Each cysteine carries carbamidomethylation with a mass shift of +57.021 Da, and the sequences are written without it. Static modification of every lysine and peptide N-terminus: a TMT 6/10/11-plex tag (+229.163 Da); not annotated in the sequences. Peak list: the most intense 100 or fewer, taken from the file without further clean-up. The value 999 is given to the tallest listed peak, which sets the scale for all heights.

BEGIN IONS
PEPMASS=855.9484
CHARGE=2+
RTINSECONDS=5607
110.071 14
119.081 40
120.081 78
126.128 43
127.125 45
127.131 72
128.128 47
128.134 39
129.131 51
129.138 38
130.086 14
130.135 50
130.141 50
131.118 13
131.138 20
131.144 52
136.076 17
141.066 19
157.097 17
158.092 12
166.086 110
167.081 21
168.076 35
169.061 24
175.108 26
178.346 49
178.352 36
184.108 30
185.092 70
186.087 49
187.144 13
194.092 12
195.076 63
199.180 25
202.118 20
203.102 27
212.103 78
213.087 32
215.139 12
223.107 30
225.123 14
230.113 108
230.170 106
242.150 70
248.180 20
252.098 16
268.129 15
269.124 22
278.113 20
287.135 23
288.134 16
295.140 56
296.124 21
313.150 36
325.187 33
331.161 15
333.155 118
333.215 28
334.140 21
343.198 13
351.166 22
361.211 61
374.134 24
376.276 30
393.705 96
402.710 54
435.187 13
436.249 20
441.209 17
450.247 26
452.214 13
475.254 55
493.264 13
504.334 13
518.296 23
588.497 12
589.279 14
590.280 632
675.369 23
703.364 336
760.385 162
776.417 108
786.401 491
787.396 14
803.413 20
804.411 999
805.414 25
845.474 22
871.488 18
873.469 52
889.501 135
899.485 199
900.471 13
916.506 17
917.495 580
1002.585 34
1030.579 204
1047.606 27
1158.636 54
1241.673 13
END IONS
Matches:
1) MNDLTIIQTTQGF [very strong, 99%]
Elemental formula: C72[13C]4H124N17[15N]O24S | Calculated mass: 1709.8861 Da | Intensity explained: 81% | Bond coverage: 12 of 12 | Stretches of unproven order: none
Ion assignments:
immonium F: 120.081
reporter: 126.128
reporter: 127.125
reporter: 127.131
reporter: 128.128
reporter: 128.134
reporter: 129.131
reporter: 129.138
reporter: 130.135
reporter: 130.141
reporter: 131.138
reporter: 131.144
QG-CO internal: 158.092
y1: 166.086
TT-CO internal: 175.108
TT-H2O internal: 185.092
QG internal: 186.087
LT-CO internal: 187.144
QT-CO internal: 202.118
TT internal: 203.102
QT-H2O internal: 212.103
LT internal: 215.139
y2: 223.107
QT internal: 230.113
tag ion: 230.170
IQ internal: 242.150
TQG-H2O internal: 269.124
TQG internal: 287.135
QTT-H2O internal: 313.150
IQT-H2O internal: 325.187
QTT internal: 331.161
y3-H2O: 333.155
a1: 333.215
y3-NH3: 334.140
IQT internal: 343.198
y3: 351.166
b1: 361.211
y4-NH3: 435.187
y4: 452.214
b2: 475.254
b3: 590.280
a4: 675.369
b4: 703.364
a5: 776.417
b5-H2O: 786.401
b5: 804.411
b5 13C: 805.414
a6: 889.501
b6-H2O: 899.485
b6-NH3: 900.471
b6: 917.495
a7: 1002.585
b7: 1030.579
b8: 1158.636
b9-H2O: 1241.673

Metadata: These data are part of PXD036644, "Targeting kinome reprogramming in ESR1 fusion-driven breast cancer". The study covers Homo sapiens and Mus musculus. The sample: material: patient-derived xenograft tumor; clinical group: ER-positive breast cancer; fraction: 04. The sample was digested using trypsin. The measurements used LTQ Orbitrap as the mass spectrometer and HCD for fragmentation.